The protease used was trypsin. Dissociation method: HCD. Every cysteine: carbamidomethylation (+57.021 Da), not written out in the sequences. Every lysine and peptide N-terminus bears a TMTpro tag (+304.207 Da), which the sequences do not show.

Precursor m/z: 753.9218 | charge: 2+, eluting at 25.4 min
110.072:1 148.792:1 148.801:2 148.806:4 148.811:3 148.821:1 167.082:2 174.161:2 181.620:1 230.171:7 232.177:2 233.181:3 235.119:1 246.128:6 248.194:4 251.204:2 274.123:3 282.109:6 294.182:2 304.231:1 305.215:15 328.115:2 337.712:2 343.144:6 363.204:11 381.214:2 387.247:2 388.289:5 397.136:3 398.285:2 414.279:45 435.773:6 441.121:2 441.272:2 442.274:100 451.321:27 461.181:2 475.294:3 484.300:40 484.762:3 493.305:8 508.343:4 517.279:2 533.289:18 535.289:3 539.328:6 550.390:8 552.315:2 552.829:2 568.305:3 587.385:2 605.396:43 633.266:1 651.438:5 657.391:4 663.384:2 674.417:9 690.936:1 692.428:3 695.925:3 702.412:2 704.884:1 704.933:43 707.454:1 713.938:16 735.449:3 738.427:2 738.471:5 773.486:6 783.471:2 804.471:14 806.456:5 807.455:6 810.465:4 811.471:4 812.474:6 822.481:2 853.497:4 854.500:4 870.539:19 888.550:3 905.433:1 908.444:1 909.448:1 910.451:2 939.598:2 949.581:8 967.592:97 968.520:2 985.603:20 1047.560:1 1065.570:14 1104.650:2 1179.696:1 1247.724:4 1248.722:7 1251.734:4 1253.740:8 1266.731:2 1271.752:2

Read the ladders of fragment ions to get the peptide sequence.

Neutral precursor mass: 1505.829 Da, from m/z 753.9218 at charge 2+.

Reading the y ions from the C-terminus, with water plus a proton (19.018) as the start:
y1 451.321: +432.303 = K(+304.21)
y2 508.343: +57.022 = G
y3 605.396: +97.053 = P
y? 968.520: +363.124 = a gap that this step does not resolve
y? 1065.570: +97.050 = P
End of the y ladder to MH+: 441.27 = H with the terminal +304.21

b ions, from the N-terminus, starting at a proton (1.007):
b1 442.274: +441.267 = H with the terminal +304.21
b2 539.328: +97.054 = P
b4 735.449: +196.121 = possibly P + V

From b 735.449, y 605.396 and the neutral mass: 167.00 = S(+79.97)

Combined: HP<gap 196.121>S(+79.97)PGK. These steps give only the mass of each gap.

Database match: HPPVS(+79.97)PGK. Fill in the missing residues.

Gap 196.121 -> PV (196.121)
Whole peptide: calculated 1505.825 Da, measured 1505.829.

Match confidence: 0.99
What each peak is: [(442.27, "b1"), (967.59, "y7-H3PO4"), (414.28, "a1"), (605.40, "y3"), (704.93, "precursor-H3PO4²⁺"), (484.30, "y7-H3PO4²⁺"), (451.32, "y1"), (870.54, "y6-H3PO4"), (533.29, "y7²⁺"), (305.22, "cleaved tag"), (804.47, "b5-H3PO4"), (1065.57, "y7"), (674.42, "y4-H3PO4"), (539.33, "b2"), (773.49, "y5-H3PO4"), (435.77, "y6-H3PO4²⁺"), (508.34, "y2"), (735.45, "b4"), (484.76, "y6²⁺"), (968.52, "y6"), (337.71, "y4-H3PO4²⁺"), (587.39, "y3-H2O"), (461.18, "internal PPVS(+79.97)"), (387.25, "y5-H3PO4²⁺"), (294.18, "internal PPV"), (707.45, "a4"), (1047.56, "y7-H2O"), (110.07, "imm. H")]